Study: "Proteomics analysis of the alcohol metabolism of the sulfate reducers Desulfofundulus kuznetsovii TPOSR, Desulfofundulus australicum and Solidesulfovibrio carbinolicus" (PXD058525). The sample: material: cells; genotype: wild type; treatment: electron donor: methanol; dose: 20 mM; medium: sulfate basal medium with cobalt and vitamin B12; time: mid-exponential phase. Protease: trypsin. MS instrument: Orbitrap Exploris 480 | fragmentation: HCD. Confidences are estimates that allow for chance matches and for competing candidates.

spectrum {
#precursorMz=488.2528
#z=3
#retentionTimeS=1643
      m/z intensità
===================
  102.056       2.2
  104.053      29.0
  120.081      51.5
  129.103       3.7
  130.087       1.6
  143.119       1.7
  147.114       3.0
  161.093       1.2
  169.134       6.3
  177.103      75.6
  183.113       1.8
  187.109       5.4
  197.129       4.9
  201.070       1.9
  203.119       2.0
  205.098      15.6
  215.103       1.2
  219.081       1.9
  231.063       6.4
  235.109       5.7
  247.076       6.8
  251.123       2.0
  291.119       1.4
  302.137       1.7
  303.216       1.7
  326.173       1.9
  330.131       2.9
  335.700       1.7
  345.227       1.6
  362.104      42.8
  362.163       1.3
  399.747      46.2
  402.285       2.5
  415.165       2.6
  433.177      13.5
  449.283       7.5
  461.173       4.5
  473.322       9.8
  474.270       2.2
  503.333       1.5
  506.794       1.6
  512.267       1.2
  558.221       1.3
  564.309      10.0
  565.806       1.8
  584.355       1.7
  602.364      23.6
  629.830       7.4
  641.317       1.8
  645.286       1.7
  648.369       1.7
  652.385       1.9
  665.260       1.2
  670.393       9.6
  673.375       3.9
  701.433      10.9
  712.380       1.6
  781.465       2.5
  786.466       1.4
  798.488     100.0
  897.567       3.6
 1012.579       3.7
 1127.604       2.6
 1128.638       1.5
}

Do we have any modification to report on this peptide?
Nope.

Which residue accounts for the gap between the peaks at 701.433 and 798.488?
Here the gap is 97.055, a match for proline (P) with its residue mass of 97.053.

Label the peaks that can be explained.
147.114 y1 +K; 303.216 y2 +R; 402.285 y3 +V; 473.322 y4 +A; 602.364 y5 +E; 701.433 y6 +V; 798.488 y7 +P; 399.747 y7++; 449.283 y8++ +V; 1012.579 y9 +D; 506.794 y9++; 1127.604 y10 +D; 564.309 y10++; 629.830 y11++ +M; 205.098 b2 +GF; 665.260 b6; 129.103 y1-H2O; 130.087 y1-NH3; 584.355 y5-H2O; 781.465 y7-NH3; 177.103 a2; 169.134 int VP-CO; 187.109 int DV-CO; 197.129 int VP; 215.103 int DV; 219.081 int MD-CO; 231.063 int DD; 247.076 int MD; 326.173 int PVE; 330.131 int DDV; 362.104 int MDD; 461.173 int MDDV; 652.385 int PVEAVR; 102.056 E immonium; 104.053 M immonium; 120.081 F immonium

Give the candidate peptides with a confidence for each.
  GFMDDVPVEAVRK 0.99